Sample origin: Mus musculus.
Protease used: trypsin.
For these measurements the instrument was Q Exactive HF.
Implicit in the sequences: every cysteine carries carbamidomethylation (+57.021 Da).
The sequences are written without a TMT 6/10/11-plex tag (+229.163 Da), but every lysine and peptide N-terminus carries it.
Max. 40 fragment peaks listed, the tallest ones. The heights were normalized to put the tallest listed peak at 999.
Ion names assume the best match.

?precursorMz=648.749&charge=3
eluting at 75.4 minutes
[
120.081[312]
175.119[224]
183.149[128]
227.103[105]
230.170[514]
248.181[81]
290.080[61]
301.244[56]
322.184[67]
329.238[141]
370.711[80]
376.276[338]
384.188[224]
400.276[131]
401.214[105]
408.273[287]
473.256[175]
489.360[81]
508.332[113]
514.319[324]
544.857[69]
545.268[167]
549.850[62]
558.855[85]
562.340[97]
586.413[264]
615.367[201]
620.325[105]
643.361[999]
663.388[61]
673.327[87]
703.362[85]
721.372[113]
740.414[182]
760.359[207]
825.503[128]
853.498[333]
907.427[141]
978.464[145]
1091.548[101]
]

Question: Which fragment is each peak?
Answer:
  376.28 y1+
  489.36 y2+
  586.41 y3+
  408.27 b3++
  508.33 b5++
  558.86 b6++
  549.85 b6-H2O++
  230.17 cleaved tag

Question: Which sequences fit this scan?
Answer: IKDLSTIEPLK
ID confidence: 85%
Competing matches: LKDISTLEPLK (prob. 10%)